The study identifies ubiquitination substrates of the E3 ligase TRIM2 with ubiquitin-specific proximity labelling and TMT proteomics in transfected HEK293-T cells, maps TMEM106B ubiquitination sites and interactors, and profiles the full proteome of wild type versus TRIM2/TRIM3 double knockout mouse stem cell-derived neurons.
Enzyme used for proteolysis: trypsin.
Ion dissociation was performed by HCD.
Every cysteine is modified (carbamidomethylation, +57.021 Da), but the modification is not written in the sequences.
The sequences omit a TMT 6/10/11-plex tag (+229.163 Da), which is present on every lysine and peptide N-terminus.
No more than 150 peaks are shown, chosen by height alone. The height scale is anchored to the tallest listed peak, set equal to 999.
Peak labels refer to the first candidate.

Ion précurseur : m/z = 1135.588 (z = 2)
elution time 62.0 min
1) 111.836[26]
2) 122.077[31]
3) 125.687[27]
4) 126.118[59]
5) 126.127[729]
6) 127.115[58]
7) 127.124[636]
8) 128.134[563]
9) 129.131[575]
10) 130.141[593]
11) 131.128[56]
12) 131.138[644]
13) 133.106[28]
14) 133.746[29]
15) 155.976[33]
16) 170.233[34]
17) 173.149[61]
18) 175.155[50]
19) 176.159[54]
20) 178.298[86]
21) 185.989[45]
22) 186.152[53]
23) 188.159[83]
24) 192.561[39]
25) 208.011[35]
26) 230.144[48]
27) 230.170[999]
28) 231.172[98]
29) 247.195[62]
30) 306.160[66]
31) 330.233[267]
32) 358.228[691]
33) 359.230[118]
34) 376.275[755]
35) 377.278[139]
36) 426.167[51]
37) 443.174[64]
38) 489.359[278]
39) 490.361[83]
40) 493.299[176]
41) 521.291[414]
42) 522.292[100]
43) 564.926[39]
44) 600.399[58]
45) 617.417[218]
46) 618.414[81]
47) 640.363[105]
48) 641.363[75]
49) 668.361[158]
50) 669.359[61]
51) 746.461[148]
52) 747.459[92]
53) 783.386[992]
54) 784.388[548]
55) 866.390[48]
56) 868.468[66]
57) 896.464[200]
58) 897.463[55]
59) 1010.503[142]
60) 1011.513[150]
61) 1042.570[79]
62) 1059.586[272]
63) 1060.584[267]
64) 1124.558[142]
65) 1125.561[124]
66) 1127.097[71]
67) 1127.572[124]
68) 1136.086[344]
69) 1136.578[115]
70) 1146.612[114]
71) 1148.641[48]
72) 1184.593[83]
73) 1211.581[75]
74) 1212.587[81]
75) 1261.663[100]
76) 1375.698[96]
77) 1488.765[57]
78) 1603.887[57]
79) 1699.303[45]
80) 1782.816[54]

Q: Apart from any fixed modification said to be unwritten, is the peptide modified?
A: No modifications to list.

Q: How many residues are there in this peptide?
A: Residues: 15.

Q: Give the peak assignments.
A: y1 +K 376.275; y2 +I 489.359; y3 +Q 617.417; y4 +E 746.461; y7 +PSE 1059.586; y8 +S 1146.612; b1 +Q 358.228; b2 +Y 521.291; b3 +F 668.361; b4 +D 783.386; b5 +I 896.464; b6 +N 1010.503; b7 +N 1124.558; b8 +S 1211.581; y7-NH3 1042.570; a1 330.233; a2 493.299; a3 640.363; int. YFD 426.167; int. PSEE 443.174; cleaved tag 230.170; tag reporter 126.118; tag reporter 126.127; tag reporter 127.124; tag reporter 128.134; tag reporter 129.131; tag reporter 130.141; tag reporter 131.138; cleaved tag isotope 231.172; b1 isotope 359.230; y1 isotope 377.278; y2 isotope 490.361; b2 isotope 522.292; a3 isotope 641.363; b3 isotope 669.359; y4 isotope 747.459; b4 isotope 784.388; b5 isotope 897.463; b6 isotope 1011.513; y7 isotope 1060.584; b7 isotope 1125.561; b8 isotope 1212.587

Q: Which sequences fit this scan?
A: QYFDINNSPSEEQIK (0.99)

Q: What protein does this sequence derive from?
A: Zinc finger homeobox protein 3 (ZFHX3, Q15911, Homo sapiens), residues 2162 to 2176; the same sequence is also encoded elsewhere (other genes: 1).

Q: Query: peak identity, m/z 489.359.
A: The peak at m/z 489.359 is the ion y2, which here means the last 2 residues (IK), charge 1+.

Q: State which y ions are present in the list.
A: y1, y2, y3, y4, y7 and y8.

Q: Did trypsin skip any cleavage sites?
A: Missed cleavages: none.